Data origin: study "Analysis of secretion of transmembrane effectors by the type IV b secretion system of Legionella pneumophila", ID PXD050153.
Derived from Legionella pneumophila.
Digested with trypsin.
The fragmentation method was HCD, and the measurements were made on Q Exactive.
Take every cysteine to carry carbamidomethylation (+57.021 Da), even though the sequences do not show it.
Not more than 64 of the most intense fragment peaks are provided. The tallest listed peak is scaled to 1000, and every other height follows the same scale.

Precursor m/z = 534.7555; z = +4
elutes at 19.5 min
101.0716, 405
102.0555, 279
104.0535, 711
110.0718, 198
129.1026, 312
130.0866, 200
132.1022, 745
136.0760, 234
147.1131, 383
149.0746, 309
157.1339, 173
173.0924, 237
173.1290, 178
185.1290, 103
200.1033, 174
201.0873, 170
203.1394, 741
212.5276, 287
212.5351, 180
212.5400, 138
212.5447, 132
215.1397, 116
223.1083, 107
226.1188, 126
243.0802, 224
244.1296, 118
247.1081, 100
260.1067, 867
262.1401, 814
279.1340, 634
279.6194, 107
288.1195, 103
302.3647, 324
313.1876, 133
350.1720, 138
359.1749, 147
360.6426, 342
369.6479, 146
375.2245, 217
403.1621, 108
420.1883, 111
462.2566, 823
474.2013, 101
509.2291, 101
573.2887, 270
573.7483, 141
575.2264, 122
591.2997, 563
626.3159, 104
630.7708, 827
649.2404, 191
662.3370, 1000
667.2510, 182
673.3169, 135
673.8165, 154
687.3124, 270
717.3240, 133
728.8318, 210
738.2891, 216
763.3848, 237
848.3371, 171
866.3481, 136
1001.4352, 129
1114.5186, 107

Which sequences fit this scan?
MQVDKDYHENLTAESIDK (99%)

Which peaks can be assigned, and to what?
101.0716 immonium Q, 102.0555 immonium E, 104.0535 immonium M, 110.0718 immonium H, 129.1026 y1-H2O, 130.0866 y1-NH3, 136.0760 immonium Y, 147.1131 y1, 173.0924 TA internal, 201.0873 AE internal, 215.1397 LT internal, 243.0802 b2-NH3, 244.1296 y2-H2O, 260.1067 b2, 262.1401 y2, 288.1195 AES internal, 359.1749 b3, 375.2245 y3, 462.2566 y4, 474.2013 b4, 509.2291 b8++, 573.2887 y5-H2O, 573.7483 b9++, 591.2997 y5, 630.7708 b10++, 662.3370 y6, 687.3124 b11++, 717.3240 b6, 728.8318 b12-H2O++, 763.3848 y7

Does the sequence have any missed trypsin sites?
Yes, 1; the enzyme did not cut after K5.

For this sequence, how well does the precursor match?
Calculation gives m/z 534.7533, hence an error of +4.1 ppm.